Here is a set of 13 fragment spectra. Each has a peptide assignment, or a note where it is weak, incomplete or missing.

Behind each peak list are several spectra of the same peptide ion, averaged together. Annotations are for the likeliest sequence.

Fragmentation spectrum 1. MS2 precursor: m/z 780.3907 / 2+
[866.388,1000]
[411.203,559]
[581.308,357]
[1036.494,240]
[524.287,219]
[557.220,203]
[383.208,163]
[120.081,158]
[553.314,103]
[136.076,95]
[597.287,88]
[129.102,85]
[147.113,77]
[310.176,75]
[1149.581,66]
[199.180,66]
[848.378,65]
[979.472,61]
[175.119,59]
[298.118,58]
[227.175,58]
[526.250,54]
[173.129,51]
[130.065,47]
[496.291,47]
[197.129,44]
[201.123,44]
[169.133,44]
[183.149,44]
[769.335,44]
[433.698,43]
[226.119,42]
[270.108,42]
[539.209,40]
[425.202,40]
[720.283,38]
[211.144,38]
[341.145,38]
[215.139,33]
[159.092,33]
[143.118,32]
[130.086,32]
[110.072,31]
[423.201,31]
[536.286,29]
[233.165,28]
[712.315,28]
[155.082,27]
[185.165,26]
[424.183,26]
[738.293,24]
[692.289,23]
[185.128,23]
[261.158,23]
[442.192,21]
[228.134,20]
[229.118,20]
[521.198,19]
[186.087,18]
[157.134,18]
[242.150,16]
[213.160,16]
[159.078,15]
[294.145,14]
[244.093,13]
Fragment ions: {"y8+": 866.388, "b3+": 411.203, "b5+": 581.308, "y10+": 1036.494, "b4+": 524.287, "internal PGDATD": 557.220, "a3+": 383.208, "a5+": 553.314, "immonium Y": 136.076, "y5+": 597.287, "y1-H2O+": 129.102, "y1+": 147.113, "y2+": 310.176, "y11+": 1149.581, "internal IL-CO": 199.180, "y8-H2O+": 848.378, "y9+": 979.472, "b2+": 298.118, "internal IL": 227.175, "y4+": 526.250, "a4+": 496.291, "internal LP-CO": 183.149, "y7+": 769.335, "y8++": 433.698, "internal PGD": 270.108, "y3+": 425.202, "internal LP": 211.144, "internal PGDA": 341.145, "immonium W": 159.092, "y1-NH3+": 130.086, "y6+": 712.315, "internal PG": 155.082, "internal PGDAT": 442.192, "internal GDA": 244.093}
Candidate: Q[Gln->pyro-Glu]WILGLPGDATDYK (0.99)
Modifications: cyclisation to pyroglutamate on Q1 | Intensity explained: 80%

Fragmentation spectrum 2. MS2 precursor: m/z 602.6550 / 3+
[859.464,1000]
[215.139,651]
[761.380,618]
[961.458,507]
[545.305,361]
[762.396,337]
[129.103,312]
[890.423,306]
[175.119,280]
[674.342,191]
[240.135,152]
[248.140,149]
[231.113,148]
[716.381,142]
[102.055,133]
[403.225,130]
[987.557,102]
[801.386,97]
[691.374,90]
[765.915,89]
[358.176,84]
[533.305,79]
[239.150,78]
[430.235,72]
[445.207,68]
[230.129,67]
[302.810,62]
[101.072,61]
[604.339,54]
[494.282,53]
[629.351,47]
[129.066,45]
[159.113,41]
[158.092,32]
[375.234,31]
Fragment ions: {"y9+": 859.464, "y1+": 175.119, "y7-NH3+": 674.342, "a2+": 248.140, "y10+": 987.557, "b8-H2O+": 801.386, "y7+": 691.374, "b3-NH3+": 358.176, "y5+": 533.305, "y9++": 430.235, "b4-NH3+": 445.207, "a1+": 101.072, "y6+": 604.339, "y10++": 494.282, "y13++": 629.351, "y1-NH3+": 158.092, "y3+": 375.234}
Candidate: QFVSSAAQKPASASAVTR (0.99)
Modifications: none | Intensity explained: 37%

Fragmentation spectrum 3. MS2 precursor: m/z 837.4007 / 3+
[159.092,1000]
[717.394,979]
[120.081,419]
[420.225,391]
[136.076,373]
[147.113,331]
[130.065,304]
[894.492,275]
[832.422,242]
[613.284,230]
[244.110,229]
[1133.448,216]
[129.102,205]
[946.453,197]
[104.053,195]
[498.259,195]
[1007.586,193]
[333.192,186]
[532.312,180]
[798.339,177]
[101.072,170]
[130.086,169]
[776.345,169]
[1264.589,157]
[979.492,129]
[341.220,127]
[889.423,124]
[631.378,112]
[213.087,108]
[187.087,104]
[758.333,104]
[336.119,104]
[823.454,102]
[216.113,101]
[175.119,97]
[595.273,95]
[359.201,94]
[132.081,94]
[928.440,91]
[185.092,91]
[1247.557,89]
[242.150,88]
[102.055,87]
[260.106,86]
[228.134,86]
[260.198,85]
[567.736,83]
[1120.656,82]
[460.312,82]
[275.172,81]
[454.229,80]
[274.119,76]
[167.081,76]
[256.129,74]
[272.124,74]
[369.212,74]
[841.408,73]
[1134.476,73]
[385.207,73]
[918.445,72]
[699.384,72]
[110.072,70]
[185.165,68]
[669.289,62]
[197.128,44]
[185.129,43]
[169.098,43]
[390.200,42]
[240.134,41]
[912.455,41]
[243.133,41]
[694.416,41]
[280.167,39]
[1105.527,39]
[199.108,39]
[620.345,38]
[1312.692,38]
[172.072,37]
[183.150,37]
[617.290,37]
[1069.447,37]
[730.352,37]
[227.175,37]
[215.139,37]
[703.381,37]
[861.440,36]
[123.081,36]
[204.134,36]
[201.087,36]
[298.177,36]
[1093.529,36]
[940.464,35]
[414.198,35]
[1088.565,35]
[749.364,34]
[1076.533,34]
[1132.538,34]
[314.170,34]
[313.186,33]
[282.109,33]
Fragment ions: {"immonium W": 159.092, "y6+": 717.394, "immonium F": 120.081, "y3+": 420.225, "immonium Y": 136.076, "y1+": 147.113, "y7+": 832.422, "b6+": 613.284, "internal GW": 244.110, "y1-H2O+": 129.102, "b9+": 946.453, "b5+": 498.259, "y2+": 333.192, "y1-NH3+": 130.086, "b7+": 776.345, "y8+": 979.492, "a4+": 341.220, "b8+": 889.423, "internal DP": 213.087, "b7-H2O+": 758.333, "internal GW-CO": 216.113, "b6-H2O+": 595.273, "y6++": 359.201, "b9-H2O+": 928.440, "internal PS": 185.092, "y11-H2O+": 1247.557, "immonium E": 102.055, "a3+": 228.134, "internal SW": 274.119, "internal PS-H2O": 167.081, "b3+": 256.129, "b4+": 369.212, "internal PSIS": 385.207, "a9+": 918.445, "y6-H2O+": 699.384, "internal LE": 243.133, "internal PSI-H2O": 280.167, "b2+": 199.108, "y5+": 620.345, "internal LE-CO": 215.139, "a8+": 861.440, "internal PSI": 298.177, "y9+": 1093.529, "y16-H2O++": 940.464, "b10+": 1132.538}
Candidate: PTGLEDYIGWLGN[Deamidated]NFDPSISWK (0.90); alternatively PTGLEDYIGWLGNN[Deamidated]FDPSISWK (0.10)
Modifications: deamidation on N13 | Intensity explained: 62%

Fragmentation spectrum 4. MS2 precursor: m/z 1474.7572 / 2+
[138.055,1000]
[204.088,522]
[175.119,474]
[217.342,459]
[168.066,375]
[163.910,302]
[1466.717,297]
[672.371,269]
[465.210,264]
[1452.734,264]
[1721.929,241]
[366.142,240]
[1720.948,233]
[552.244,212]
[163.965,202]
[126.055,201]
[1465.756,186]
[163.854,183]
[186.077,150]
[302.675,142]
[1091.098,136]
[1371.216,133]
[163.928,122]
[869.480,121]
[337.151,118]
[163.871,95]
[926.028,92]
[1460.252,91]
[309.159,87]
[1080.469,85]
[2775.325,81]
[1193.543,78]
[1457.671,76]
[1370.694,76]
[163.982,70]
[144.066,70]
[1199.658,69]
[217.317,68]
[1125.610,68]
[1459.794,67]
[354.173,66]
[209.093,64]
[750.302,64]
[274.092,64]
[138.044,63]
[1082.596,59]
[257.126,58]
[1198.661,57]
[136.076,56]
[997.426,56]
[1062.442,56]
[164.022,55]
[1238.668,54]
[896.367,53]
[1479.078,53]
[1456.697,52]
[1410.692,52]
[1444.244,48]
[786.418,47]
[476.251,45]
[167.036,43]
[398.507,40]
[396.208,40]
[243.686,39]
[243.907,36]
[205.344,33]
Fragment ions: {"y1+": 175.119, "y6+": 672.371, "b5+": 465.210, "y17-NH3+ isotope": 1721.929, "y17-NH3+": 1720.948, "b6+": 552.244, "prec-H2O++": 1465.756, "y21++": 1091.098, "y27++ isotope": 1371.216, "y17++": 869.480, "b4+": 337.151, "y18++": 926.028, "a4+": 309.159, "b11-H2O+": 1080.469, "b12-H2O+": 1193.543, "y27++": 1370.694, "y11-NH3+": 1125.610, "internal PGAQ": 354.173, "b2+": 209.093, "b8-H2O+": 750.302, "y21-NH3++": 1082.596, "internal GAQ": 257.126, "b10+": 997.426, "y12-NH3+": 1238.668, "b9+": 896.367, "y4+": 476.251}
Candidate: Q[Gln->pyro-Glu]PGAQSSEQTTLPSGLQIGTGVRPVATER (0.90)
Modifications: cyclisation to pyroglutamate on Q1 | Intensity explained: 36%

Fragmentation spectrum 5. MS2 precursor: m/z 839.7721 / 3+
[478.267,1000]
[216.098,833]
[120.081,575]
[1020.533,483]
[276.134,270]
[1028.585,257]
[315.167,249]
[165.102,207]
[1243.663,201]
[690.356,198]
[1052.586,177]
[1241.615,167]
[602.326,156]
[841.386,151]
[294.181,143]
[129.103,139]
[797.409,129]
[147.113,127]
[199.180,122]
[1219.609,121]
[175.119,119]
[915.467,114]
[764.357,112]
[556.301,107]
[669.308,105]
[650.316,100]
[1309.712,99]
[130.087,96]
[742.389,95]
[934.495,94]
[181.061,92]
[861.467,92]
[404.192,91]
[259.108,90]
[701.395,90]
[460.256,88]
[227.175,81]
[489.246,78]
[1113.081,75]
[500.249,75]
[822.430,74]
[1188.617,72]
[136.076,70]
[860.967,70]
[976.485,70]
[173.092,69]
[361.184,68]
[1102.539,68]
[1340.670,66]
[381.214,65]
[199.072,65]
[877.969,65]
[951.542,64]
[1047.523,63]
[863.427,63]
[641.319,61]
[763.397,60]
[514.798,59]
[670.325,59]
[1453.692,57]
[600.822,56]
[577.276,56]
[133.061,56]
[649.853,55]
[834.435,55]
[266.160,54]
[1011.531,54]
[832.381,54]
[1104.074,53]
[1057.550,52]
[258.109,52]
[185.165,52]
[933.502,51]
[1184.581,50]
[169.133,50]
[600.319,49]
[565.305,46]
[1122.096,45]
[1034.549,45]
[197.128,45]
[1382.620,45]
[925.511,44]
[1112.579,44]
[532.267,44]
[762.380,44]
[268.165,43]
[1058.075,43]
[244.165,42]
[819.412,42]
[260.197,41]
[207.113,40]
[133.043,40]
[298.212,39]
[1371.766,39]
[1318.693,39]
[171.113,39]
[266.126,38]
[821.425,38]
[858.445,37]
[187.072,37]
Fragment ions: {"b6+": 690.356, "y1-H2O+": 129.103, "y1+": 147.113, "b9+": 915.467, "b11-H2O++": 556.301, "y1-NH3+": 130.087, "y10+": 1188.617, "b12++": 600.822, "b5+": 577.276, "b10-NH3+": 1011.531, "a2+": 169.133, "b11++": 565.305, "b2+": 197.128, "b11-NH3+": 1112.579, "y2+": 260.197, "immonium C(cam)": 133.043, "y15-H2O++": 821.425, "b8+": 858.445}
Candidate: PVDHQLPAGITAEC[Carbamidomethyl]PTQTEIVLK (0.99)
Modifications: carbamidomethylation on C14 | Intensity explained: 13%

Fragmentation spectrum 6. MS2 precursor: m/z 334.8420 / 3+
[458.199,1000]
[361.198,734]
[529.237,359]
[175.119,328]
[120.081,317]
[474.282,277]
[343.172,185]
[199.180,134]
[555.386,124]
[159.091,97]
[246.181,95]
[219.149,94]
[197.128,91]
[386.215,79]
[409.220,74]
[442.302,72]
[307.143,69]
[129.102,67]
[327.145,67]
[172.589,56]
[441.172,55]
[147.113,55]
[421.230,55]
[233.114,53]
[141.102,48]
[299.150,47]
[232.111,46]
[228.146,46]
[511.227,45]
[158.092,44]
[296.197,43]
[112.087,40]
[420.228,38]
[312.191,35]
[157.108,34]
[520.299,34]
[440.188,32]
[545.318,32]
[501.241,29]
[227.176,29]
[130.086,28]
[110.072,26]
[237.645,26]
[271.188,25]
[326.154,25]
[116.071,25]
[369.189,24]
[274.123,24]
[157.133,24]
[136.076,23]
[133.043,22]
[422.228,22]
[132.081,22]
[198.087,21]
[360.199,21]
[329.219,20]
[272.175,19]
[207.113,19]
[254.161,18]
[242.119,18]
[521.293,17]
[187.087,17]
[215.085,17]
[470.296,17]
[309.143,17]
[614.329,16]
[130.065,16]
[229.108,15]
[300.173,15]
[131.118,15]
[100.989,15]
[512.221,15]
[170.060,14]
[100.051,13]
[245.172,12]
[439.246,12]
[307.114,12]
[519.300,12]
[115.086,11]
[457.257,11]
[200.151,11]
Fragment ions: {"b4+": 458.199, "y2+": 361.198, "b5+": 529.237, "y1+": 175.119, "y3+": 474.282, "b3+": 343.172, "immonium W": 159.091, "y2-NH3++": 172.589, "b4-NH3+": 441.172, "b2+": 228.146, "b5-H2O+": 511.227, "y1-NH3+": 158.092, "immonium R-NH3": 112.087, "y1-H2O+": 157.108, "b4-H2O+": 440.188, "y4+": 545.318, "a5+": 501.241, "y3++": 237.645, "internal LW-CO": 272.175, "internal LW": 300.173, "y3-NH3+": 457.257, "a2+": 200.151}
Candidate: RADDALWR (0.99)
Modifications: none | Intensity explained: 59%

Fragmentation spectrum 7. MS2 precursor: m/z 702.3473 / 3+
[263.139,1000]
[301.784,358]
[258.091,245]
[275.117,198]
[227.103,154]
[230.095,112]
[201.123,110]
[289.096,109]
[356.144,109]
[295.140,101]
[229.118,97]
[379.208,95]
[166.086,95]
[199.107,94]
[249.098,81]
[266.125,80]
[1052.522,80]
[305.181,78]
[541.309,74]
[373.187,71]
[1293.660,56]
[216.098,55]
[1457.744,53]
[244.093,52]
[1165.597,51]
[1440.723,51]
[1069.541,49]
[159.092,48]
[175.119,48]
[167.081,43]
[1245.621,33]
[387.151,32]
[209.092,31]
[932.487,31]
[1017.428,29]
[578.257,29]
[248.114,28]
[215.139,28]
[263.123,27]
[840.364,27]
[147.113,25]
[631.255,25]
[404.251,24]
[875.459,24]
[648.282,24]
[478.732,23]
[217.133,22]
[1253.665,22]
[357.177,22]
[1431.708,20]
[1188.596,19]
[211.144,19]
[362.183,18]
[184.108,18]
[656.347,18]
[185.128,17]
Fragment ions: {"y2+": 263.139, "internal PC[Carbamidomethyl]": 258.091, "internal PE": 227.103, "internal PC[Carbamidomethyl]-CO": 230.095, "internal C[Carbamidomethyl]Q": 289.096, "b3+": 379.208, "y1+": 166.086, "internal PE-CO": 199.107, "b2-NH3+": 249.098, "b2+": 266.125, "b9-NH3+": 1052.522, "y3-H2O+": 373.187, "b12-NH3+": 1293.660, "b13+": 1457.744, "b10-NH3+": 1165.597, "b13-NH3+": 1440.723, "b9+": 1069.541, "internal PE-H2O": 209.092, "internal PEHDV": 578.257, "b2-H2O+": 248.114, "b7-NH3+": 840.364, "y5-NH3+": 631.255, "y5+": 648.282, "b8++": 478.732, "b11+": 1253.665, "internal IP": 211.144, "b3-NH3+": 362.183, "internal LA": 185.128}
Candidate: QHIPEHDVLLAGFPC[Carbamidomethyl]QPF (0.90)
Modifications: carbamidomethylation on C15 | Intensity explained: 61%

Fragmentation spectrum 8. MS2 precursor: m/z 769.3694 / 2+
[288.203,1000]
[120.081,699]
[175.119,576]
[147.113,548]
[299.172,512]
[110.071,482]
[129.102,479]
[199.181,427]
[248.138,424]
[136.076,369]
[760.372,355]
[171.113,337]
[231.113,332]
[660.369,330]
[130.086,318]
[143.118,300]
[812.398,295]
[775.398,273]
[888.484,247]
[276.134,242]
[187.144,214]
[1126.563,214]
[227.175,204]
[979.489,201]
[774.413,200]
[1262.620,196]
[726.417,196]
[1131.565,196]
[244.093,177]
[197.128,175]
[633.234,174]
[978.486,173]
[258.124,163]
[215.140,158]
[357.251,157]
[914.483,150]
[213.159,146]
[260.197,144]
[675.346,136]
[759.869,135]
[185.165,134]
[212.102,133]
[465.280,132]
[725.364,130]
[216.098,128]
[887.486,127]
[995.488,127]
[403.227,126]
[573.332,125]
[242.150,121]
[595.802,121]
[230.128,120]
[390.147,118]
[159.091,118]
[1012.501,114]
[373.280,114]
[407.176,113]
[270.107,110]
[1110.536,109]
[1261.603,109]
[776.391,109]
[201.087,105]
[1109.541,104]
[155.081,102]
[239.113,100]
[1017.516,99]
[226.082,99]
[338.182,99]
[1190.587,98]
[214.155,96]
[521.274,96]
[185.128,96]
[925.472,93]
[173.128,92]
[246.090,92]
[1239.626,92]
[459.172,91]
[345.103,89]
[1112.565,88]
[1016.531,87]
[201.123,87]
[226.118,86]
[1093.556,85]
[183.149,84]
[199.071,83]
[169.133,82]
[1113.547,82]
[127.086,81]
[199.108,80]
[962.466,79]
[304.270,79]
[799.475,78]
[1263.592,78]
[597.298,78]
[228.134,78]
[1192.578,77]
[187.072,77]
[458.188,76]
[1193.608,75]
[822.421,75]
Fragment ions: {"y2+": 288.203, "immonium F": 120.081, "y1+": 175.119, "a2+": 248.138, "prec-H2O++": 760.372, "y6+": 660.369, "b2+": 276.134, "y7+": 774.413, "y11+": 1262.620, "y10+": 1131.565, "b5-H2O+": 633.234, "b2-H2O+": 258.124, "y8+": 887.486, "y3+": 403.227, "y5+": 573.332, "b3-NH3+": 390.147, "b3+": 407.176, "y9+": 1016.531, "y10-H2O+": 1113.547}
Candidate: QFMN[Deamidated]ELNSGLDLR (0.75); alternatively QFMNELN[Deamidated]SGLDLR (0.25)

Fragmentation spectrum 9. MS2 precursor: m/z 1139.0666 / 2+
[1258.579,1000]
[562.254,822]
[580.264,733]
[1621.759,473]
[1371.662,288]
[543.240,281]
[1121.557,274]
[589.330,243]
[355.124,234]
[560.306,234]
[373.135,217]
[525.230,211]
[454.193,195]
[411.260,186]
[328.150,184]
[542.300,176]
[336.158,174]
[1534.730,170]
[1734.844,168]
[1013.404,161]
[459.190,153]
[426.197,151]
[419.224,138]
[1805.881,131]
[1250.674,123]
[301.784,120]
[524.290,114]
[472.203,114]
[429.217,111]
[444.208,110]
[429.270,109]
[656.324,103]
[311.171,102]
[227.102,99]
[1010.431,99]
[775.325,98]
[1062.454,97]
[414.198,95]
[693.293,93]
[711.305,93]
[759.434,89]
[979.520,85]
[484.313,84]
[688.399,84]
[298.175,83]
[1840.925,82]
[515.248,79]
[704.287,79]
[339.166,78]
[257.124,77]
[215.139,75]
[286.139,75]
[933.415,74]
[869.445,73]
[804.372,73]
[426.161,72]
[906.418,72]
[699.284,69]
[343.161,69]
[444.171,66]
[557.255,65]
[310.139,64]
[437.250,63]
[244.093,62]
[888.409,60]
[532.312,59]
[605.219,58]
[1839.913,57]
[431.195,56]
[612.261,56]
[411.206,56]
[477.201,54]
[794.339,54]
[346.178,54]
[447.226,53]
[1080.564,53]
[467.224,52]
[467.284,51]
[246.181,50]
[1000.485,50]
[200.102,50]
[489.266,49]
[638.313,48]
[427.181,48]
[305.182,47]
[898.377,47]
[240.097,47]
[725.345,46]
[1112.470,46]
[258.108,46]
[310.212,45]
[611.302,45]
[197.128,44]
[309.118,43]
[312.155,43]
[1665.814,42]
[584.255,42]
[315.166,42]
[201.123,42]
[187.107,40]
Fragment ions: {"y6+": 589.330, "y4+": 419.224, "y13+": 1250.674, "b9-NH3+": 1010.431, "y8+": 759.434, "y10+": 979.520, "y7+": 688.399, "b4-NH3+": 339.166, "b3+": 257.124, "y5+": 532.312, "y11+": 1080.564, "b5-NH3+": 467.224, "b2+": 200.102, "y3+": 305.182, "b3-NH3+": 240.097, "y16+": 1665.814}
Candidate: QAGVQQDNWLGTGYAVGINGTK (0.90)
Modifications: none | Intensity explained: 11%

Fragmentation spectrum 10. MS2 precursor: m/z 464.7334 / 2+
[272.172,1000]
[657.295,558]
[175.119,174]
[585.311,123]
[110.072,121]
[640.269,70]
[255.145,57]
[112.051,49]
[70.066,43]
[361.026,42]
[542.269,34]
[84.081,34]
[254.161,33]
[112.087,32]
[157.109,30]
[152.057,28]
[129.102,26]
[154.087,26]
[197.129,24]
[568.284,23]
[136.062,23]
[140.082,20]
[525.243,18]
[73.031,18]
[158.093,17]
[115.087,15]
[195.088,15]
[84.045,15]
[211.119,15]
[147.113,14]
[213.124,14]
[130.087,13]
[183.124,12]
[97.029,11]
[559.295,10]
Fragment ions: {"y2+": 272.172, "b6+": 657.295, "y1+": 175.119, "b6-NH3+": 640.269, "y2-NH3+": 255.145, "immonium P": 70.066, "b5+": 542.269, "y2-H2O+": 254.161, "immonium R-NH3": 112.087, "y1-H2O+": 157.109, "b5-NH3+": 525.243, "y1-NH3+": 158.093, "immonium E-H2O": 84.045, "b2-NH3+": 211.119}
Candidate: RAQGEDPR (0.90)
Modifications: none | Intensity explained: 76%

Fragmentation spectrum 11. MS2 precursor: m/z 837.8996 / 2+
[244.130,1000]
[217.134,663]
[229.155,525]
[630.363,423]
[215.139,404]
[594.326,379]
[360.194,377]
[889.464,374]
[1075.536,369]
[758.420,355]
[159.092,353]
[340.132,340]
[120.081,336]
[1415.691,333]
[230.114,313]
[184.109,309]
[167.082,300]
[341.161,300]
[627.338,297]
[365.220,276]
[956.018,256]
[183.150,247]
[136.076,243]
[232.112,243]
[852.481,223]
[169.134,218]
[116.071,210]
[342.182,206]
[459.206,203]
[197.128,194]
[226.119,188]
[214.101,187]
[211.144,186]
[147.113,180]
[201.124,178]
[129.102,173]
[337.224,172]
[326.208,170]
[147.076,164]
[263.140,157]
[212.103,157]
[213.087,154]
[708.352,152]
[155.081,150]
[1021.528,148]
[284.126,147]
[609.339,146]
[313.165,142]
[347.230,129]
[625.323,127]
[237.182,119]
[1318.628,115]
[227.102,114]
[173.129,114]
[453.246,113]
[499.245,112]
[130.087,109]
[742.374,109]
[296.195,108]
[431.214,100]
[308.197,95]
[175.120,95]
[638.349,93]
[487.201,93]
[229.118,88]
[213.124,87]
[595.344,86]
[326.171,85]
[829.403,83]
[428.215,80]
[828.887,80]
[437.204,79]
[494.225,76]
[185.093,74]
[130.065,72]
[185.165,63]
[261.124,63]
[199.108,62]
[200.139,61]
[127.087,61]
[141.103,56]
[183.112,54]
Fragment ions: {"y2-NH3+": 229.155, "y5+": 630.363, "y8+": 889.464, "y9+": 1075.536, "y7+": 758.420, "immonium W": 159.092, "b3-NH3+": 340.132, "y12+": 1415.691, "internal PGW": 341.161, "a2+": 232.112, "internal GAP": 226.119, "y1+": 147.113, "y1-H2O+": 129.102, "y12++": 708.352, "y3+": 347.230, "y11+": 1318.628, "y1-NH3+": 130.087, "prec-H2O++ isotope": 829.403, "prec-H2O++": 828.887}
Candidate: QMPGWWMGAPWTVK (0.99)
Modifications: none | Intensity explained: 30%

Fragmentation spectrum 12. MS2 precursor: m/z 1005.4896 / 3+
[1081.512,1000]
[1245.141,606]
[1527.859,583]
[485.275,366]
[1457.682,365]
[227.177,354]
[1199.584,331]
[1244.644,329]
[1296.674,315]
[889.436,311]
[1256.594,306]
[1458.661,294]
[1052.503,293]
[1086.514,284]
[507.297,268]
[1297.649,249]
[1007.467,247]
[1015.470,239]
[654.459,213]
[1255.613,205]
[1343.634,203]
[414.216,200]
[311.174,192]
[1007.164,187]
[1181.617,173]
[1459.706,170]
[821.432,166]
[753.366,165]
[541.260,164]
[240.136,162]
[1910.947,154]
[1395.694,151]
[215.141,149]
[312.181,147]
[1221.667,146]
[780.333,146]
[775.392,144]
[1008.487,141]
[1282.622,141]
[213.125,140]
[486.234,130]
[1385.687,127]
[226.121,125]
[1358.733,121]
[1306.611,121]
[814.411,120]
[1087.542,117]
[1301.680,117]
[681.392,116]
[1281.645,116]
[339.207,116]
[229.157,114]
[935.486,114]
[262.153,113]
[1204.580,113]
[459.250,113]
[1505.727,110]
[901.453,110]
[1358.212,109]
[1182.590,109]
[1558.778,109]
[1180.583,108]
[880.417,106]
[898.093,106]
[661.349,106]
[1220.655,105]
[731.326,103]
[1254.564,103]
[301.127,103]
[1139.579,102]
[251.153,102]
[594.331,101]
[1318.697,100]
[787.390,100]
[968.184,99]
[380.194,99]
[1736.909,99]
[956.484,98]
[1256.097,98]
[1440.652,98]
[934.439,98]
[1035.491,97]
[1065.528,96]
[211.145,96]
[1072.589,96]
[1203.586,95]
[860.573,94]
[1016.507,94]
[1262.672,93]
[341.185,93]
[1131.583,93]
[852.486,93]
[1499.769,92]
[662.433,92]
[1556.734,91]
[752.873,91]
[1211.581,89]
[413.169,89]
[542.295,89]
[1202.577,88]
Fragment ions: {"y12+": 1457.682, "y9+": 1199.584, "y7+": 889.436, "y10+": 1256.594, "y12+ isotope": 1458.661, "y8+": 1052.503, "b5+": 507.297, "y11+": 1343.634, "b3+": 311.174, "b2+": 240.136, "y2+": 312.181, "y6+": 775.392, "y3+": 459.250, "y5+": 661.349, "b6+": 594.331, "y12-NH3+": 1440.652, "y13+": 1556.734, "y4-H2O+": 542.295, "y20-NH3++": 1202.577}
Candidate: Q[Gln->pyro-Glu]KAPVSVQNFVNYVNSGFYNNTTFHR (0.99)
Modifications: cyclisation to pyroglutamate on Q1 | Intensity explained: 22%

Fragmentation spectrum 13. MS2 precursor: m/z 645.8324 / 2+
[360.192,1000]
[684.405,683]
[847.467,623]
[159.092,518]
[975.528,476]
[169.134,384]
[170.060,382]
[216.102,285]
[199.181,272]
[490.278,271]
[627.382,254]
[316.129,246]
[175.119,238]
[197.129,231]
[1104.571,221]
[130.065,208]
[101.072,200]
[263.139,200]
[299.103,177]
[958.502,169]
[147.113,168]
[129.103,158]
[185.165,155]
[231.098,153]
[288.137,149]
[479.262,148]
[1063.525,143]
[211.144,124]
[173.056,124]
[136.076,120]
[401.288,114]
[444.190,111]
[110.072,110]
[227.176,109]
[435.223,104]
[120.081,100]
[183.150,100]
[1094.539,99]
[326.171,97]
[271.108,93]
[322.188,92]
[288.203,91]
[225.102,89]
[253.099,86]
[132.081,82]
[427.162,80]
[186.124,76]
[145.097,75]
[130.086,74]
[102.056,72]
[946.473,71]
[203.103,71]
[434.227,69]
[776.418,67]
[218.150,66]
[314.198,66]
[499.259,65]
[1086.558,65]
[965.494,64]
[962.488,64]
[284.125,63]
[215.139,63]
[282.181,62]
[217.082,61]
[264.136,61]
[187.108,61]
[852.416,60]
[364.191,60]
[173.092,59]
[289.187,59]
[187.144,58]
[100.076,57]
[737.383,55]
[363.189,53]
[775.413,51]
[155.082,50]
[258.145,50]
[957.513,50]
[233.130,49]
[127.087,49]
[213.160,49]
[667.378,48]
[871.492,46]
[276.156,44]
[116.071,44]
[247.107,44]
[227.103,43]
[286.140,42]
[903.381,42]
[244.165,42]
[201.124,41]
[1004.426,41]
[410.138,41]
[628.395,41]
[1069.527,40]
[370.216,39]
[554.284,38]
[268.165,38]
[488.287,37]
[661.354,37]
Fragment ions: {"y6-H2O++": 360.192, "a2+": 169.134, "b2+": 197.129, "immonium Q": 101.072, "y1+": 147.113, "y1-H2O+": 129.103, "immonium F": 120.081, "y9+": 1094.539, "b3+": 326.171, "y1-NH3+": 130.086, "immonium E": 102.056, "y8+": 965.494, "y7+": 852.416, "y6+": 737.383, "y2-H2O+": 258.145, "y2+": 276.156, "b5+": 554.284}
Candidate: PVELDFSQVEK (0.95)
Modifications: none | Intensity explained: 22%
Apparently also in the isolation window: WEQYGPELLR/2 at m/z 645.83, with y1+ 175.119, y2+ 288.203, b2+ 316.129, y3+ 401.288, b3+ 444.190, y5+ 627.382, y6+ 684.405, y7+ 847.467, y8+ 975.528, y9+ 1104.571

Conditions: The sample was obtained from Escherichia coli. The peptide ions were fragmented by HCD.